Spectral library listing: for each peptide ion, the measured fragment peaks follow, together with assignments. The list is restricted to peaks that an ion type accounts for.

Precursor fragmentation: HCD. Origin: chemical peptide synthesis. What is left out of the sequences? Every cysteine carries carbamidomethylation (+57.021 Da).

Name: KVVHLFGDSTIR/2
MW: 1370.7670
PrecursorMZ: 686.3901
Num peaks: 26
175.1190 97 y1
228.1701 51 b2
237.1346 152 VH internal
251.1500 59 HL internal
309.2277 83 b3-18
327.2386 259 b3
350.2182 127 VHL internal
436.3023 50 a4
464.2979 364 b4
476.2828 437 y4
523.2748 522 y9^2+
549.3872 92 a5
572.8088 818 y10^2+
577.3823 474 b5
591.3119 54 y5
622.3438 368 y11^2+
648.3314 362 y6
677.3834 189 precursor-18^2+
724.4489 175 b6
795.3989 999 y7
896.4985 288 b8
908.4835 722 y8
1045.5425 693 y9
1144.6119 218 y10
1197.6610 59 b11
1243.6790 59 y11
P(correct): 0.99